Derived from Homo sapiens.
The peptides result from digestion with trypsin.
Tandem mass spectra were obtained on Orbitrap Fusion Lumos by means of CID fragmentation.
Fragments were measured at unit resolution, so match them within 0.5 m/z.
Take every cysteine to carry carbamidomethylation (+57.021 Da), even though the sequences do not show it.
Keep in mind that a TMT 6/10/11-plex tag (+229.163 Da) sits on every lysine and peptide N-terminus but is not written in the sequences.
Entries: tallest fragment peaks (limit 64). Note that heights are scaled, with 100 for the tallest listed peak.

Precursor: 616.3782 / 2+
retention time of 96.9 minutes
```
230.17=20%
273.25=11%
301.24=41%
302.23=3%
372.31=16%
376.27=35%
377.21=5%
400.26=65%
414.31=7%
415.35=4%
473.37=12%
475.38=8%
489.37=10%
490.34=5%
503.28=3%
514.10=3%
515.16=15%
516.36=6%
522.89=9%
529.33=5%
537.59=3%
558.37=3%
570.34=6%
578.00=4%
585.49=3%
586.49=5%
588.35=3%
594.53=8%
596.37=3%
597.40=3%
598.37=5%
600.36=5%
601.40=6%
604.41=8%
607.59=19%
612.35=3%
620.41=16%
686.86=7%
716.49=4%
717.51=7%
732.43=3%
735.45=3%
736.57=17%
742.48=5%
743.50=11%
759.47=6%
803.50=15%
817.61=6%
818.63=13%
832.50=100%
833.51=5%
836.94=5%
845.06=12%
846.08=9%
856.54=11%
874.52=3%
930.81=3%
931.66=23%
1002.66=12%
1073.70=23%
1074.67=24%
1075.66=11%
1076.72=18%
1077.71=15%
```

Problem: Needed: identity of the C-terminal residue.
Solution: It is lysine (K).

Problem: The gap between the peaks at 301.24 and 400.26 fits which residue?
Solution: The gap is 99.02, which matches valine (V), residue mass 99.07.

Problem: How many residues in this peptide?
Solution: 7 residues in total.

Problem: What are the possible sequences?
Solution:
#1 AVPDMLK (confidence 98%)

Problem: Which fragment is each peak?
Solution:
832.50  y5
400.26  b2
301.24  b1
376.27  y1
931.66  y6
607.59  prec-H2O++
372.31  a2
620.41  y3
856.54  b6
273.25  a1
743.50  b5
489.37  y2
717.51  y4-H2O
833.51  y5 M+1
377.21  y1 M+1
490.34  y2 M+1
735.45  y4
612.35  b4

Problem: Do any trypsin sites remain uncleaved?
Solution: No missed sites.